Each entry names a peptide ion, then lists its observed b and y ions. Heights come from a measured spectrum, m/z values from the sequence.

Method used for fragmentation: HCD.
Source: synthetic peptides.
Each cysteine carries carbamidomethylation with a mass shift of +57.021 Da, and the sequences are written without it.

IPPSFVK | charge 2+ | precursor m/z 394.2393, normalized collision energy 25
```text
> 674.387 26 = y6
> 577.334 60 = y5
> 480.282 2 = y4
> 393.250 1 = y3
> 337.697 100 = y6^2
> 289.171 3 = y5^2
> 211.144 11 = b2
> 147.113 2 = y1
```

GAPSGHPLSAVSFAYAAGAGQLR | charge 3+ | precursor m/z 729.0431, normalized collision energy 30
```text
> 1279.643 22 = b14
> 1211.617 5 = y12
> 1208.606 7 = b13
> 1124.585 4 = y11
> 1061.537 12 = b12
> 977.516 20 = y10
> 974.505 15 = b11
> 906.479 56 = y9
> 875.437 10 = b10
> 804.400 2 = b9
> 757.375 3 = b16^2
> 743.416 64 = y8
> 721.857 9 = b15^2
> 717.368 5 = b8
> 672.379 90 = y7
> 640.325 23 = b14^2
> 604.807 9 = b13^2
> 601.342 100 = y6
> 544.320 16 = y5
> 531.272 8 = b12^2
> 507.231 7 = b6
> 473.283 28 = y4
> 453.743 1 = y9^2
> 416.262 2 = y3
> 288.203 6 = y2
> 226.119 2 = b3
> 175.119 12 = y1
> 129.066 1 = b2
```

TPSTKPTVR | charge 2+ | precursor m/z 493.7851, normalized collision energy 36
```text
> 885.515 5 = y8
> 788.462 63 = y7
> 701.430 32 = y6
> 600.383 26 = y5
> 472.288 100 = y4
> 443.261 49 = y8^2
> 394.735 19 = y7^2
> 286.140 5 = b3
> 199.108 17 = b2
> 175.119 35 = y1
```

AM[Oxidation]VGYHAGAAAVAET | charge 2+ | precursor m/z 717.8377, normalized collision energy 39
```text
> 1186.567 4 = b13
> 1115.530 11 = b12
> 1016.462 100 = b11
> 945.425 78 = b10
> 897.442 6 = y10
> 874.388 41 = b9
> 803.350 17 = b8
> 746.329 30 = b7
> 682.319 27 = y14^2
> 675.292 33 = b6
> 538.233 4 = b5
> 508.735 14 = b11^2
> 473.216 37 = b10^2
> 437.697 42 = b9^2
> 402.179 11 = b8^2
> 375.170 11 = b4
> 318.148 11 = b3
> 249.108 7 = y2
> 219.080 53 = b2
> 120.066 58 = y1
```

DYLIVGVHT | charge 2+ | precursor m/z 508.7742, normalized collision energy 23
```text
> 897.483 1 = b8
> 760.424 1 = b7
> 738.451 69 = y7
> 661.356 2 = b6
> 625.367 93 = y6
> 604.334 9 = b5
> 512.283 100 = y5
> 505.266 31 = b4
> 451.261 2 = y8^2
> 413.214 42 = y4
> 392.182 86 = b3
> 369.729 13 = y7^2
> 356.193 3 = y3
> 313.187 1 = y6^2
> 279.098 79 = b2
> 257.124 14 = y2
> 120.066 3 = y1
```

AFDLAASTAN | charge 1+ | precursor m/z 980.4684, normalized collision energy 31
```text
> 777.378 5 = b8
> 676.330 8 = b7
> 589.298 49 = b6
> 534.252 10 = y6
> 518.261 71 = b5
> 463.215 11 = y5
> 447.224 44 = b4
> 392.178 9 = y4
> 334.140 100 = b3
> 305.146 9 = y3
> 219.113 12 = b2
> 204.098 12 = y2
> 133.061 8 = y1
```